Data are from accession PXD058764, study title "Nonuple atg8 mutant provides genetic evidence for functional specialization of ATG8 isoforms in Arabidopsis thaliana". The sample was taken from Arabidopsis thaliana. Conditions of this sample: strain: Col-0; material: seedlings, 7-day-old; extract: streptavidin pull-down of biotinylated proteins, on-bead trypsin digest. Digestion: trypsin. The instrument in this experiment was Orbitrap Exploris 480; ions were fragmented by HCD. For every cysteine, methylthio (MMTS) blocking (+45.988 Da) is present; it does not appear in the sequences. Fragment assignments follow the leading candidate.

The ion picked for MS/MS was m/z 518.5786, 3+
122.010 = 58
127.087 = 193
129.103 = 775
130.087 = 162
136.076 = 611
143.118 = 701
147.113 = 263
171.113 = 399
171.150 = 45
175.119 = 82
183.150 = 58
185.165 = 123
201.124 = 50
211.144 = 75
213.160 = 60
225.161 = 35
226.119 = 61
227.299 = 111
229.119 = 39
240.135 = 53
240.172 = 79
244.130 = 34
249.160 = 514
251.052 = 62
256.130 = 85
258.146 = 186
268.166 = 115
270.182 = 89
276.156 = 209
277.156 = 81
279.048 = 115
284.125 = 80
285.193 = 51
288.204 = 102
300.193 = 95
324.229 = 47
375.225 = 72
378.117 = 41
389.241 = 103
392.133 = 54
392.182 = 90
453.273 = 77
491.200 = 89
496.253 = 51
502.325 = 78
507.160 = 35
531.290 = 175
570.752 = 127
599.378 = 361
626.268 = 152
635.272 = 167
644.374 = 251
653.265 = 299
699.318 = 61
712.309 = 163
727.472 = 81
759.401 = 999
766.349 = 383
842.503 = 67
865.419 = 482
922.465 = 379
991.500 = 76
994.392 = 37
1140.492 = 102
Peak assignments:
y1-H2O: 129.103
y1-NH3: 130.087
y1: 147.113
y2-H2O: 258.146
b2-NH3: 268.166
y2: 276.156
b2: 285.193
y5^2: 300.193
internal PLL: 324.229
y3: 389.241
internal PLLE: 453.273
y8^2: 496.253
y4: 502.325
y9^2: 570.752
y5: 599.378
y10-H2O^2: 626.268
y10^2: 635.272
y11-NH3^2: 712.309
y6: 727.472
y7: 842.503
y8: 991.500
y9: 1140.492
Leading candidate: LK(carb)ECCDKPLLEK (45%); or (carb)-LKECCDKPLLEK (40%)
Taxon: Bos taurus